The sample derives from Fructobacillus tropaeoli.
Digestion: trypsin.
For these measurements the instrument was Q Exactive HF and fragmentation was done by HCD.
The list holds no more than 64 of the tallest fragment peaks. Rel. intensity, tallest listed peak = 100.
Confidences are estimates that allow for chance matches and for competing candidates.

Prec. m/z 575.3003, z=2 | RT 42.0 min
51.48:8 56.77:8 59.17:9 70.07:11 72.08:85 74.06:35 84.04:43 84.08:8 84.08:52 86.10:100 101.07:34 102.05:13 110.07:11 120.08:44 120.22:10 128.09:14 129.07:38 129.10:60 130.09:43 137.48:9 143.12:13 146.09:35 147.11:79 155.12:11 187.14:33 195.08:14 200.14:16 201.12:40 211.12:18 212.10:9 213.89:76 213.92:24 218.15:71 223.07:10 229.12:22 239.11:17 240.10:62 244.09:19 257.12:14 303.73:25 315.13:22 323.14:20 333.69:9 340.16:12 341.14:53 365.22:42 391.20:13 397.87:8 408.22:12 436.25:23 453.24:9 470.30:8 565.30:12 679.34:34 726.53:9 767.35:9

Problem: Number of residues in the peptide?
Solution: Number of residues: 10.

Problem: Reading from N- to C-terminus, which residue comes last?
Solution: Residue: lysine (K).

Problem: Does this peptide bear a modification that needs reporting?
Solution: None.

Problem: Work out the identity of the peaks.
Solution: 147.11 [y(1) +K]; 218.15 [y(2) +A]; 365.22 [y(3) +F]; 436.25 [y(4) +A]; 565.30 [y(5) +E]; 679.34 [y(6) +N]; 257.12 [b(2) +QQ]; 129.10 [y(1)-H2O]; 130.09 [y(1)-NH3]; 200.14 [y(2)-H2O]; 201.12 [y(2)-NH3]; 239.11 [b(2)-H2O]; 240.10 [b(2)-NH3]; 340.16 [b(3)-H2O]; 341.14 [b(3)-NH3]; 453.24 [b(4)-H2O]; 101.07 [a(1)]; 244.09 [internal-NE]; 315.13 [internal-NEA]; 74.06 [Imm-T]; 84.04 [Imm-E-H2O]; 84.08 [Imm-K-NH3]; 86.10 [Imm-L/I]; 102.05 [Imm-E]; 120.08 [Imm-F]

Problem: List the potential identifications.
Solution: QQTLNEAFAK (near certain, 99%)

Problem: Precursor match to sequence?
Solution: With a calculated m/z of 575.2986, the error comes to +3.0 ppm.

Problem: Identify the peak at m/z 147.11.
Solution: The identity of the m/z 147.11 peak is y(1): the last residue (K), charge 1+.

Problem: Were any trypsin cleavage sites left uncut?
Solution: No, none.

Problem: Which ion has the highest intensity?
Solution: The peak at m/z 86.10 comes from Imm-L/I, that is, the immonium ion of leucine or isoleucine.